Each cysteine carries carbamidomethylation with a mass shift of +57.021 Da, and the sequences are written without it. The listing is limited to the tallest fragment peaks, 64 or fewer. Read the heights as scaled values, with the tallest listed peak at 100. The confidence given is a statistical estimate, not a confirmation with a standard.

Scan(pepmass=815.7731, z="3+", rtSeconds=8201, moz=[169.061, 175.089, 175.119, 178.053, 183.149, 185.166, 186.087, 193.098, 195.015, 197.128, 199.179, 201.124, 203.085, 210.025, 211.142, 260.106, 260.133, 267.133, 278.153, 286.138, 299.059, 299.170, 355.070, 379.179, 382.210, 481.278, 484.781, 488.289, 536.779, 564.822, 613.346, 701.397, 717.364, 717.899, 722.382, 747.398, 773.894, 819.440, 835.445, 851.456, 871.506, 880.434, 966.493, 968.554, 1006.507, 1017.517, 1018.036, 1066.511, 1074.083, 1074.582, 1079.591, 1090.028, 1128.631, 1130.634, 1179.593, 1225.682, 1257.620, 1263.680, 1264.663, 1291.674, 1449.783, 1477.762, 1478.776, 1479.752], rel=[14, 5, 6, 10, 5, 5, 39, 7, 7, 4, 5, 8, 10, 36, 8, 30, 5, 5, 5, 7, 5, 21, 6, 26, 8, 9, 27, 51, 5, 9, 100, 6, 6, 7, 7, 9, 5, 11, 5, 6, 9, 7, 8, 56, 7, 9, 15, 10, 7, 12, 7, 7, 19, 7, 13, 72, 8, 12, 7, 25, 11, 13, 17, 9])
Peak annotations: 278.15 y2+, 488.29 y4+, 701.40 y6+, 871.51 y8+, 968.55 y9+, 484.78 y9++, 1017.52 y18++, 1074.08 y19++, 1130.63 y20++, 186.09 b2+, 299.17 b3+, 1291.67 b12+, 1477.76 b13+, 169.06 b2-NH3+, 1263.68 a12+, 382.21 internal PGLN, 481.28 internal PGLNV, 1074.58 y19++ M+1, 1478.78 b13+ M+1
Proposed peptide: GQIIGEGRYGFLWPGLNVPLMK
Assignment confidence: fairly high
Competing matches: none
Chemical formula: C115H177N29O28S
Precursor error: -2.6 ppm
From protein: Small ribosomal subunit protein uS5m (MRPS5, P82675)
Location: 129-150
Residues whose order the peaks leave open: G1-Q2, G5-L12, G15-L16, N17-V18, P19-L20, M21-K22

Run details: The study covers Homo sapiens and Mus musculus. Proteins were proteolysed with trypsin. Mass spectrometer used: Q Exactive.